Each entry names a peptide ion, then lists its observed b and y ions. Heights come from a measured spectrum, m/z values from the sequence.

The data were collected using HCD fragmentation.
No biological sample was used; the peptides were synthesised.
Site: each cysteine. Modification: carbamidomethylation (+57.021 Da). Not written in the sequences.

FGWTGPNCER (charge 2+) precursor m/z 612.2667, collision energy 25
175.119 40 <y1>, 205.097 70 <b2>, 304.162 30 <y2>, 338.148 30 <y5++>, 366.658 30 <y6++>
391.176 240 <b3>, 417.182 90 <y7++>, 464.192 30 <y3>, 492.224 200 <b4>, 510.222 270 <y8++>
538.733 90 <y9++>, 549.246 70 <b5>, 578.235 20 <y4>, 675.288 410 <y5>, 732.309 999 <y6>
833.357 809 <y7>, 1019.436 60 <y8>, 1076.458 120 <y9>

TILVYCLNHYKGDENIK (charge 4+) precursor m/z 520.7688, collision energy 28
147.113 30 <y1>, 215.139 220 <b2>, 260.197 20 <y2>, 328.223 30 <b3>, 374.240 10 <y3>
402.217 10 <y7++>, 483.748 20 <y8++>, 503.282 40 <y4>, 551.928 210 <y13+++>, 584.951 110 <y14+++>
609.299 40 <y10++>, 622.645 130 <y15+++>, 665.841 110 <y11++>, 675.331 50 <y6>, 745.856 310 <y12++>
803.426 30 <y7>, 827.388 999 <y13++>, 876.922 140 <y14++>, 966.489 30 <y8>, 967.477 20 <b16++>
1103.548 10 <y9>

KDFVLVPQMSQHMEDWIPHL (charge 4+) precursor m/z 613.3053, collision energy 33
132.102 30 <y1>, 244.129 120 <b2>, 269.161 240 <y2>, 366.214 999 <y3>, 391.198 60 <b3>
479.298 40 <y4>, 490.266 230 <b4>, 583.601 450 <y14+++>, 589.277 30 <y9++>, 603.350 719 <b5>
665.377 40 <y5>, 696.822 70 <y11++>, 702.419 320 <b6>, 762.342 120 <y12++>, 780.404 30 <y6>
826.371 40 <y13++>, 874.898 160 <y14++>, 909.446 50 <y7>, 927.530 20 <b8>, 1040.487 30 <y8>
1177.546 20 <y9>

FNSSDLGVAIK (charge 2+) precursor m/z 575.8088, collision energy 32
147.113 210 <y1>, 260.197 150 <y2>, 262.119 599 <b2>, 331.234 370 <y3>, 349.151 70 <b3>
430.302 70 <y4>, 487.324 370 <y5>, 600.408 340 <y6>, 715.435 360 <y7>, 802.467 360 <y8>
889.499 999 <y9>, 1003.542 300 <y10>

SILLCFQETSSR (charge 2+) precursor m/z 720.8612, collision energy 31
175.119 60 <y1>, 201.123 739 <b2>, 262.151 40 <y2>, 314.207 629 <b3>, 349.183 80 <y3>
427.292 70 <b4>, 450.231 160 <y4>, 507.719 130 <y8++>, 564.261 50 <y9++>, 579.273 200 <y5>
587.322 10 <b5>, 620.803 30 <y10++>, 707.332 280 <y6>, 854.400 549 <y7>, 1014.431 999 <y8>
1127.515 559 <y9>, 1240.599 270 <y10>

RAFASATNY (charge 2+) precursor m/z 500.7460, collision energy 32
182.081 460 <y1>, 228.146 20 <b2>, 267.145 30 <b5++>, 296.124 170 <y2>, 353.188 60 <b7++>
375.214 80 <b3>, 397.172 30 <y3>, 446.251 310 <b4>, 533.283 579 <b5>, 604.320 999 <b6>
705.368 539 <b7>, 819.411 619 <b8>

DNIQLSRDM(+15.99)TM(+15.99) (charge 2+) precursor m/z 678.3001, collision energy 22
166.053 290 <y1>, 230.077 919 <b2>, 267.101 320 <y2>, 343.161 539 <b3>, 414.136 50 <y3>
471.220 350 <b4>, 507.223 150 <y8++>, 529.163 100 <y4>, 545.253 20 <b9++>, 563.765 400 <y9++>
584.304 310 <b5>, 595.777 60 <b10++>, 620.787 20 <y10++>, 671.336 70 <b6>, 685.264 250 <y5>
772.296 999 <y6>, 827.437 150 <b7>, 885.380 869 <y7>, 942.464 60 <b8>, 1013.439 669 <y8>
1089.499 220 <b9>, 1126.523 80 <y9>, 1190.547 190 <b10>

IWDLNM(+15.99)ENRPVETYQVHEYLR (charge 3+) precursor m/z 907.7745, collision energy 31
175.119 311 <y1>, 288.203 49 <y2>, 300.171 524 <b2>, 359.188 197 <y5++>, 408.722 65 <y6++>
415.198 819 <b3>, 451.266 213 <y3>, 528.282 16 <b4>, 554.283 82 <y8++>, 580.309 246 <y4>
594.777 33 <b9++>, 604.807 65 <y9++>, 642.325 33 <b5>, 669.328 49 <y10++>, 717.368 491 <y5>
767.388 82 <y12++>, 807.883 33 <b13++>, 816.436 344 <y6>, 845.439 131 <y13++>, 889.414 49 <b14++>
902.460 328 <y14++>, 944.495 262 <y7>, 966.982 279 <y15++>, 1040.500 180 <y16++>, 1071.507 65 <b17++>
1097.521 442 <y17++>, 1107.558 147 <y8>, 1154.063 311 <y18++>, 1188.547 65 <b9>, 1208.606 164 <y9>
1211.576 999 <y19++>, 1217.560 49 <b19++>, 1304.616 229 <y20++>, 1337.648 98 <y10>, 1436.717 33 <y11>
1513.710 33 <b12>, 1533.770 147 <y12>

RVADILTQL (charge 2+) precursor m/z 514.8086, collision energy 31
132.102 290 <y1>, 260.160 110 <y2>, 361.208 110 <y3>, 385.232 160 <b7++>, 442.241 300 <b4>
555.325 849 <b5>, 668.409 999 <b6>, 769.457 350 <b7>, 897.515 210 <b8>

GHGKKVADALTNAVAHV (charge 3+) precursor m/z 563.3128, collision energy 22
118.086 180 <y1>, 255.145 180 <y2>, 326.182 120 <y3>, 339.706 80 <b7++>, 356.193 150 <y7++>
397.219 270 <b8++>, 412.735 60 <y8++>, 425.251 140 <y4>, 432.738 300 <b9++>, 489.280 999 <b10++>
496.288 140 <y5>, 508.299 60 <b5>, 539.804 430 <b11++>, 596.825 150 <b12++>, 610.331 410 <y6>
632.344 170 <b13++>, 681.878 120 <b14++>, 711.378 649 <y7>, 717.397 260 <b15++>, 824.462 120 <y8>
895.500 90 <y9>

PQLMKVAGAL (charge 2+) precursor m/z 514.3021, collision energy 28
132.102 250 <y1>, 203.139 140 <y2>, 226.119 999 <b2>, 260.160 50 <y3>, 331.198 60 <y4>
339.203 300 <b3>, 384.725 40 <b7++>, 413.236 40 <b8++>, 430.266 60 <y5>, 448.755 170 <b9++>
465.776 40 <y9++>, 470.243 150 <b4>, 558.361 130 <y6>, 598.338 80 <b5>, 689.401 390 <y7>
697.407 120 <b6>, 768.444 140 <b7>, 802.486 969 <y8>, 825.465 80 <b8>, 896.502 160 <b9>
930.544 260 <y9>